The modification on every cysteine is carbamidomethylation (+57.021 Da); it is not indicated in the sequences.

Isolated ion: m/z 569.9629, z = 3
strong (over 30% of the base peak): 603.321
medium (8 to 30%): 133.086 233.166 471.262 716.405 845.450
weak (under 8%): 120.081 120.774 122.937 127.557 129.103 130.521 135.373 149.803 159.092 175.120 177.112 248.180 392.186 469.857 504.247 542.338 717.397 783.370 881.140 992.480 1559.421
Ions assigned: y1 175.120, y7 845.450, b4 504.247, b5 603.321, b6 716.405, b8 992.480, a2 233.166, F immonium 120.081
ID: LFNEVLM(ox)EISQNVR
Reliability: strong
Competing matches: n/a
Mods: oxidation on M7
Calculated monoisotopic mass: 1706.8662 Da
Error: +0.4 ppm
Protein: Protein regulator of cytokinesis 1-like isoform X1 (LOC113495754, A0A7E5VQA7)
Species: Trichoplusia ni
Residues whose order the peaks leave open: L1-E4, I9-V13

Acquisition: Species listed for the study: Spodoptera frugiperda and Trichoplusia ni. Experimental condition: strain: High Five; material: cells; extract: tryptic peptides, high pH reversed-phase prefractionated; method: MaxQuant Andromeda peak list, HCD FTMS. Peptides were generated by digestion with trypsin. These are deconvoluted peaks, so an ion of higher charge, the precursor included, can appear at its 1+ m/z.